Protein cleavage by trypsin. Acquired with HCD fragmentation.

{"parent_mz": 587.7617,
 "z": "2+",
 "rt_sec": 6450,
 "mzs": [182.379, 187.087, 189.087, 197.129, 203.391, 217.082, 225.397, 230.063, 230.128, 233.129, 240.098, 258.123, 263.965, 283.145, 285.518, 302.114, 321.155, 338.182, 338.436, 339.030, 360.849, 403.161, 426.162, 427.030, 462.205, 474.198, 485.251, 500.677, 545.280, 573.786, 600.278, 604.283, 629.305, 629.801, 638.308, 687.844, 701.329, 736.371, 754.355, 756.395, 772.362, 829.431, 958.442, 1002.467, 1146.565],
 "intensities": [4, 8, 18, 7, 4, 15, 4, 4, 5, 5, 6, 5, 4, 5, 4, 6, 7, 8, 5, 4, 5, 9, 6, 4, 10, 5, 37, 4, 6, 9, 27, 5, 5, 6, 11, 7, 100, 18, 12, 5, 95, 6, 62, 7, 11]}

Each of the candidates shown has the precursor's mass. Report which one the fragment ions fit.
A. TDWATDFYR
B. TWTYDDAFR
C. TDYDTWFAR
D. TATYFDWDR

Chosen: A (TDWATDFYR). Matched ions (b and y): 9 for A, 0 for B, 2 for C and 0 for D.

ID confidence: confident
Fragment matches: {"a(2)": 189.087, "b(2)": 217.082, "internal WA-CO": 230.128, "internal WA": 258.123, "internal DW": 302.114, "y(2)-NH3": 321.155, "y(2)": 338.182, "b(3)": 403.161, "b(4)": 474.198, "y(3)": 485.251, "y(4)": 600.278, "y(5)": 701.329, "y(6)-H2O": 754.355, "y(6)": 772.362, "y(7)": 958.442}